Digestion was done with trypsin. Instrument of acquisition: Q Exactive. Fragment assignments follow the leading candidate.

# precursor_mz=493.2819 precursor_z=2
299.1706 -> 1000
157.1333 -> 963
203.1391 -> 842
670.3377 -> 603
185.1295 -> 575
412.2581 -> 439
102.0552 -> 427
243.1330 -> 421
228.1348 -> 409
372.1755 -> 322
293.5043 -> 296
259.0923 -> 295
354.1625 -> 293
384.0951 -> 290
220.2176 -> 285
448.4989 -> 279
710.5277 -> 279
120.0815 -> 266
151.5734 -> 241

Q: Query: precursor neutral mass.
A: Multiplying (m/z − 1.00728) by 2 gives a neutral mass of 984.549 Da.

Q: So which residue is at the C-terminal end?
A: Alanine, symbol A.

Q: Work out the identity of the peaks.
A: 203.1391 = y2, 185.1295 = b2, 299.1706 = b3, 412.2581 = b4, 670.3377 = b6, 157.1333 = a2, 228.1348 = int. LN, 243.1330 = int. IE, 259.0923 = int. EE, 372.1755 = int. IEE, 102.0552 = imm. E

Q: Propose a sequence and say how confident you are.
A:
1) ALNIEEIIA, probability 0.99